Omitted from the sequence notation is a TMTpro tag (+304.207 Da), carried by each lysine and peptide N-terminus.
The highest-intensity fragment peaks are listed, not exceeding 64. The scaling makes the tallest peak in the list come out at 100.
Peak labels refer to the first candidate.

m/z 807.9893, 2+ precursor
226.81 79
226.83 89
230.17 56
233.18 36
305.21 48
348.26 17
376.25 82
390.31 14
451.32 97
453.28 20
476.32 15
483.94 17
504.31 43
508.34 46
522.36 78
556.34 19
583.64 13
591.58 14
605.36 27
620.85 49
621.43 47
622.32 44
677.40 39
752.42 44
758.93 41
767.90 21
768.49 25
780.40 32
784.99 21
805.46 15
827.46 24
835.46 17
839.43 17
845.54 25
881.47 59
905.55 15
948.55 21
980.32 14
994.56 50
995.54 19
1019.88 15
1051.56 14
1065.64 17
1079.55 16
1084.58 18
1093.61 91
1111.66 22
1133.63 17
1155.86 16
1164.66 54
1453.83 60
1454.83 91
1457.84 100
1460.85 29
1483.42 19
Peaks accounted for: y1 (451.32); y2 (522.36); y3 (621.43); y7 (1111.66); y7^2+ (556.34); b1 (376.25); b2 (504.31); b3 (605.36); b4 (752.42); b5 (881.47); b6 (994.56); b7 (1093.61); b8 (1164.66); y5-H2O (845.54); a1 (348.26); a2 (476.32); intact tag (305.21)
Assignment: AQTFT[Formyl]LVAK (good, 90%)
Elemental formula: C62[13C]14H125N13[15N]4O20 | Calculated monoisotopic mass: 1613.9638 Da | Error: +0.2 ppm | Backbone bonds with an ion: 8 of 8 | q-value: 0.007 | Residues the ladder does not order: none

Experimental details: The proteins had been digested by trypsin. The instrument was Orbitrap Fusion Lumos.